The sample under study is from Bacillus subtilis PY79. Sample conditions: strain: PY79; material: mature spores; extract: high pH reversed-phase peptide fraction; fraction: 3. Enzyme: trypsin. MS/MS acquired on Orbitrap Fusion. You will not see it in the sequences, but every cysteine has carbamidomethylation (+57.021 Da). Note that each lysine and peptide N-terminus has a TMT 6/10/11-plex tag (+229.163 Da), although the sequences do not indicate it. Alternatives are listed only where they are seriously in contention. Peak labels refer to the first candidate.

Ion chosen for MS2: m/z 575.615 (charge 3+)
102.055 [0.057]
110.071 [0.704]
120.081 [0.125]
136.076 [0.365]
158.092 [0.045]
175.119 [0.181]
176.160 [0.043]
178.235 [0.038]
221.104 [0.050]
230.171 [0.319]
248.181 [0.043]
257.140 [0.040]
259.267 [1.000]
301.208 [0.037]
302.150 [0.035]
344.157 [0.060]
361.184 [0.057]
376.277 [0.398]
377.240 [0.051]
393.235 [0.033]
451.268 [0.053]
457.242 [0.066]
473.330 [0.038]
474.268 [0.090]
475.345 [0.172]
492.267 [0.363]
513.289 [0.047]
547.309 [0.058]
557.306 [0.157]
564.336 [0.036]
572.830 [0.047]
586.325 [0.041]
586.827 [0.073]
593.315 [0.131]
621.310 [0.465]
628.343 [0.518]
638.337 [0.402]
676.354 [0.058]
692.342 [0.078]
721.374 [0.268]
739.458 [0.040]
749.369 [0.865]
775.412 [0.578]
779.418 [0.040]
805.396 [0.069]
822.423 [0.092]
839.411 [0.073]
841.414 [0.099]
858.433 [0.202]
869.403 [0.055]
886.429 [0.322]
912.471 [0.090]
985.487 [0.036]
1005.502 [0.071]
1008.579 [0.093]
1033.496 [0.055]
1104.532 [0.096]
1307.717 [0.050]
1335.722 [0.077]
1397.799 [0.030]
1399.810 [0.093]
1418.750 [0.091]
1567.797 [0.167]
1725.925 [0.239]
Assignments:
175.119,y1
361.184,y3
474.268,y4
692.342,y6
839.411,y7
377.240,b1
492.267,b2
621.310,b3
749.369,b4
886.429,b5
1033.496,b6
1104.532,b7
158.092,y1-NH3
344.157,y3-NH3
457.242,y4-NH3
557.306,y5-CH4SO
302.150,y5-H2O++
628.343,y6-CH4SO
775.412,y7-CH4SO
912.471,y8-CH4SO
869.403,b5-NH3
593.315,a3
721.374,a4
858.433,a5
1005.502,a6
102.055,imm. E
110.071,imm. H
120.081,imm. F
230.171,intact tag
Sequence: FDEQHFAM(ox)IGER
P(correct): 99%
Runners-up: none
Modifications: oxidation on M8
Calculated monoisotopic mass: 1723.8191 Da
Cleavages seen: 10 of 11
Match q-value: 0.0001
Species: Bacillus subtilis
Neutral mass: 1723.823 Da
Order not fixed by the main ion series: G10-E11